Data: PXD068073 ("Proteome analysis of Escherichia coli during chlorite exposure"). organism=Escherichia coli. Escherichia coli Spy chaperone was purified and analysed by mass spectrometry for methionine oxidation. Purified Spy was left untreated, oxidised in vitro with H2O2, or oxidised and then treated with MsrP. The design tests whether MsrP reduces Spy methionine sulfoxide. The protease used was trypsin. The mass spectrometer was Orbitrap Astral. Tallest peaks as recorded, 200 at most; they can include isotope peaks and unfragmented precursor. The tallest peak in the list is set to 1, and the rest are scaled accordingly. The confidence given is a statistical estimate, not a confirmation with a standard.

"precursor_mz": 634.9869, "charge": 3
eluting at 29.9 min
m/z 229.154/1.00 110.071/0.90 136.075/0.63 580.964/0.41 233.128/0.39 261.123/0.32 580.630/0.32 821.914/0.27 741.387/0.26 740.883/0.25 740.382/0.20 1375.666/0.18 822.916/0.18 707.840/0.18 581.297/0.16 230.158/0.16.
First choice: YPYVEGLRLDEAMHPL - 0.60; other - 0.40
Annotation: immonium H at 110.071; immonium Y at 136.075; y2+ at 229.154; y2+ isotope at 230.158; a2+ at 233.128; b2+ at 261.123; y15+++ at 580.630; y15+++ isotope at 580.964; y15+++ 2nd isotope at 581.297; y13++ at 740.382; y13++ isotope at 740.883; y13++ 2nd isotope at 741.387; y14++ at 821.914